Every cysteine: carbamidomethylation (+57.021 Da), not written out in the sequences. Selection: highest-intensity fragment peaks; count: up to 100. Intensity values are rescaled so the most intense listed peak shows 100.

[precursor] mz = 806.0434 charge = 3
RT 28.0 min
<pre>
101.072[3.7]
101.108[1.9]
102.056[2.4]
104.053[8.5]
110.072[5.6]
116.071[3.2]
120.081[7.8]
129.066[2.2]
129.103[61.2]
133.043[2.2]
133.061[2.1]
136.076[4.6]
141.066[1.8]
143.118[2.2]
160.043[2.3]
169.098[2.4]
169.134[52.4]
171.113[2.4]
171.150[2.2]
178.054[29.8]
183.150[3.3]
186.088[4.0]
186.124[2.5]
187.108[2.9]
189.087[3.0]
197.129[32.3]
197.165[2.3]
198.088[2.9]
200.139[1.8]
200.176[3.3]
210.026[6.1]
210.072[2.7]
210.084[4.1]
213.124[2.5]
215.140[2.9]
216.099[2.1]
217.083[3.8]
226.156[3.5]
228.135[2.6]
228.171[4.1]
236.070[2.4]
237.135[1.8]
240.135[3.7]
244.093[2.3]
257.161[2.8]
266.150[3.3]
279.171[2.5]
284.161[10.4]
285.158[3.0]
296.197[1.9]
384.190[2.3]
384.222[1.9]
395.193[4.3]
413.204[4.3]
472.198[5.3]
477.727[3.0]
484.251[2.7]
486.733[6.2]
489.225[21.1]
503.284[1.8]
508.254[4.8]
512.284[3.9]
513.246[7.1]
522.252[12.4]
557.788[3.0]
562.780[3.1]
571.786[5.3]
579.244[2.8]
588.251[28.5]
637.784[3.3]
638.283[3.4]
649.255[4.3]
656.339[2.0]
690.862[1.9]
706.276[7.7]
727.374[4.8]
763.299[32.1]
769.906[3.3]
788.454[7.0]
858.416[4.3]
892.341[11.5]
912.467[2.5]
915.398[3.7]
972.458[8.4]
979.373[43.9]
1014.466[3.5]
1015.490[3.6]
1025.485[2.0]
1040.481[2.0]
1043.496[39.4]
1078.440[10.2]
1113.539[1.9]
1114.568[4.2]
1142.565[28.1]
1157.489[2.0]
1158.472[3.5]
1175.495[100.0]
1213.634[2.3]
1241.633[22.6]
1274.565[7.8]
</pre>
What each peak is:
Q immonium 101.072
a1 101.108
E immonium 102.056
M immonium 104.053
internal-GA 129.066
C(cam) immonium 133.043
internal-AV-CO 143.118
internal-VS-H2O 169.098
internal-VP-CO 169.134
internal-AV 171.113
internal-GQ 186.088
internal-VS 187.108
internal-SE-CO 189.087
internal-VP 197.129
internal-GSA-H2O 198.088
internal-GSA 216.099
internal-SE 217.083
b2 226.156
internal-GAV 228.135
y2 236.070
internal-EGG 244.093
internal-PVS-H2O 266.150
internal-PVS 284.161
b6²⁺ 285.158
internal-VVP 296.197
internal-PTGQ 384.190
b4 384.222
internal-PVSE 413.204
y4-NH3 472.198
b11-H2O²⁺ 477.727
b11²⁺ 486.733
y4 489.225
b5 512.284
b12-H2O²⁺ 513.246
b12²⁺ 522.252
b13-H2O²⁺ 562.780
b13²⁺ 571.786
y11-H2O²⁺ 579.244
y11²⁺ 588.251
y12²⁺ 637.784
y12²⁺ isotope 638.283
y5 649.255
b7 656.339
y6 706.276
b8 727.374
y7 763.299
b9 858.416
y8 892.341
b11 972.458
y9 979.373
b12-H2O 1025.485
b12 1043.496
y10 1078.440
a13 1114.568
b13 1142.565
y11-H2O 1157.489
y11-NH3 1158.472
y11 1175.495
a14 1213.634
b14 1241.633
y12 1274.565
Plausible peptides:
1. KPTGQGSAMGGAVVPVSEGGCPRCG (confidence 99%)
PTMs: only the fixed ones
Bonds covered: 19 of 24
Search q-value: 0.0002
Source protein: Uncharacterized protein (BOX15_Mlig014215g1, A0A267EQK6)
Residues: 98-122

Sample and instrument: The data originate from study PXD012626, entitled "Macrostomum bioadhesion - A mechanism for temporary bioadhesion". This one is from Macrostomum lignano. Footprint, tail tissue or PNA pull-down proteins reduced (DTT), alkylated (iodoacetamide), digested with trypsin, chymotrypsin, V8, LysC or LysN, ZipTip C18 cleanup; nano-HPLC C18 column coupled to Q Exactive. Sample conditions: strain: DV1; material: tail tissue; extract: deglycosylated. Proteins were digested with Lys-N. Which instrument and fragmentation? Q Exactive and HCD.